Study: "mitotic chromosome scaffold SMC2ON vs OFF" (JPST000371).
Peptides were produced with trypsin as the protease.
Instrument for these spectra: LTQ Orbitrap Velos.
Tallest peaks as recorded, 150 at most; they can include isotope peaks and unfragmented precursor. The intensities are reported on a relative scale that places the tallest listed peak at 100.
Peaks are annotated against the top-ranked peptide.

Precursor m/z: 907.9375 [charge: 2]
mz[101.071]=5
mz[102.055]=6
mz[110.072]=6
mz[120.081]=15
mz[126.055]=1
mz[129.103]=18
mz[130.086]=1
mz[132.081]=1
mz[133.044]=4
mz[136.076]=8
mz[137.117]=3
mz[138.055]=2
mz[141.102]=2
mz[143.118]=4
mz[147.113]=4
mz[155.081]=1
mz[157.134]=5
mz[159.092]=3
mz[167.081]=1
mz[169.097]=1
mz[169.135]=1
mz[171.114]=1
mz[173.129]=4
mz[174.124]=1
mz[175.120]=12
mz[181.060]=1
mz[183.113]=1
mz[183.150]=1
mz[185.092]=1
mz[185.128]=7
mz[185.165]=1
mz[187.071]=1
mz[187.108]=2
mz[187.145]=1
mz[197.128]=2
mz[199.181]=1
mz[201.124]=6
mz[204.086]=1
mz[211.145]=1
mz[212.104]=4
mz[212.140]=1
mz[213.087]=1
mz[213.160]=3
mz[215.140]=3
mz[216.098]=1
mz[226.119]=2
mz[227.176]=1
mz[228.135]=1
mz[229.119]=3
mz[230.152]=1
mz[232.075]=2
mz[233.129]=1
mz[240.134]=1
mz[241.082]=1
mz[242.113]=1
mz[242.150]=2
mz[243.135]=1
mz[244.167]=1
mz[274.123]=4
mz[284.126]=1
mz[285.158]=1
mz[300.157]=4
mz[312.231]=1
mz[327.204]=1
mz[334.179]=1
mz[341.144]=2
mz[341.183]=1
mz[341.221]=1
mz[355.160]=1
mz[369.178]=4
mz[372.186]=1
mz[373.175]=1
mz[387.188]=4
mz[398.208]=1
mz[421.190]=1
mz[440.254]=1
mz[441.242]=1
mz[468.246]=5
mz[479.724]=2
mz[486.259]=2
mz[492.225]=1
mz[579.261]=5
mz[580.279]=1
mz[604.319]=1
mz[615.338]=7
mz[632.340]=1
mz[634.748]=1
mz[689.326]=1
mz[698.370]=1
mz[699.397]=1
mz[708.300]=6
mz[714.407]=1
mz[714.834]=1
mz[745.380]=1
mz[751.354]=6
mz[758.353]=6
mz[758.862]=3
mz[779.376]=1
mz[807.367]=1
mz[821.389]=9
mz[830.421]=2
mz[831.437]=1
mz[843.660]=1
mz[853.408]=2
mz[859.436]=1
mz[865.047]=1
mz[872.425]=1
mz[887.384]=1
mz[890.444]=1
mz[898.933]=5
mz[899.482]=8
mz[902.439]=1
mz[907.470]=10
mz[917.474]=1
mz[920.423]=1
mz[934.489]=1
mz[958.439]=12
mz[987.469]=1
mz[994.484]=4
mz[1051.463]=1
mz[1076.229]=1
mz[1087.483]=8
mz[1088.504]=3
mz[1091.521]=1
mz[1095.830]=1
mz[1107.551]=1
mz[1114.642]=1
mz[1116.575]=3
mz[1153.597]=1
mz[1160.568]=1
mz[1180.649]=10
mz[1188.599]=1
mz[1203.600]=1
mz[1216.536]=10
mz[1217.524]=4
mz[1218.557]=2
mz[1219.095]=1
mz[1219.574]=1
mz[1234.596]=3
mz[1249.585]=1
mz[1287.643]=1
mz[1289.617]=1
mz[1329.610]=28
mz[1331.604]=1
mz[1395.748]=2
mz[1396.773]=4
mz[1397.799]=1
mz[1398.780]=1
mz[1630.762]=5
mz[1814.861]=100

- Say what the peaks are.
  175.120 y1, 421.190 y3, 492.225 y4, 579.261 y5, 708.300 y6, 821.389 y7, 958.439 y8, 479.724 y8^2, 1087.483 y9, 1216.536 y10, 1329.610 y11, 714.834 y12^2, 758.353 y13^2, 1630.762 y14, 872.425 y15^2, 185.128 b2, 300.157 b3, 387.188 b4, 486.259 b5, 994.484 b9, 1107.551 b10, 807.367 y14-NH3^2, 369.178 b4-H2O, 468.246 b5-H2O, 157.134 a2, 898.933 prec-H2O^2, 1814.861 prec, 102.055 imm(E), 110.072 imm(H)

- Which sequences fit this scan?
  1. ALDSVLEEHLESAMDR 0.99

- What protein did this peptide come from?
  HEAT repeat-containing protein 1 (HEATR1, A0A8V0Y8Z0), residues 515 to 530.

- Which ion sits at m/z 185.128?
  m/z 185.128 corresponds to b2, i.e. the first 2 residues (AL), charge 1+.